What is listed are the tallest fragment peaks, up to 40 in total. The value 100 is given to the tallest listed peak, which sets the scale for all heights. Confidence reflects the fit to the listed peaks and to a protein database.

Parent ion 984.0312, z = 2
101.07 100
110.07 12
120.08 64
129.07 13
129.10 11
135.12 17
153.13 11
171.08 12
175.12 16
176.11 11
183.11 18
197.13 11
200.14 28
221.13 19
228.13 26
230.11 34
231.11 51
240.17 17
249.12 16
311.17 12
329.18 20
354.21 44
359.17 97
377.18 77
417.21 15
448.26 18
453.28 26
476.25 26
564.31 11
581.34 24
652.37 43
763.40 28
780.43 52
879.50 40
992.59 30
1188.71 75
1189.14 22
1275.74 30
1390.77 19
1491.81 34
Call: FTQVTDSPVLVQAQVNSK[+6.0201] - confident, 99%
Modified residues: a heavy SILAC label on K18; Chemical formula: C80[13C]6H141N23O29; Intensity explained: 89%; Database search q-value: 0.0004; Protein's organism: Mus musculus; Order taken from the database: F1-T2, P8-V9
Fragment matches: y1 = 153.13 | y2 = 240.17 | y3 = 354.21 | y4 = 453.28 | y5 = 581.34 | y6 = 652.37 | y7 = 780.43 | y8 = 879.50 | y9 = 992.59 | y11 = 1188.71 | y12 = 1275.74 | y13 = 1390.77 | y14 = 1491.81 | b2 = 249.12 | b3 = 377.18 | b4 = 476.25 | y1-H2O = 135.12 | y5-NH3 = 564.31 | y7-NH3 = 763.40 | b2-H2O = 231.11 | b3-H2O = 359.17 | a2 = 221.13 | a4 = 448.26 | internal PV = 197.13 | internal QV-CO = 200.14 | internal QV = 228.13 | internal TQ = 230.11 | internal TQV-H2O = 311.17 | internal TQV = 329.18 | Imm-Q = 101.07 | Imm-F = 120.08

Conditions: Origin (species): Mus musculus. Male mice were fed a heavy-lysine SILAC diet for 3-week pulses at different ages (weaning to 7 weeks, with or without a 3-week light chase; 12–15 weeks; 42–45 weeks). The study measured new protein incorporation into cartilage, bone, skin and plasma to follow proteome turnover during skeletal growth and ageing. The sample: treatment: pulsed SILAC heavy lysine diet. Proteolytic enzyme: trypsin. MS/MS fragmentation: HCD.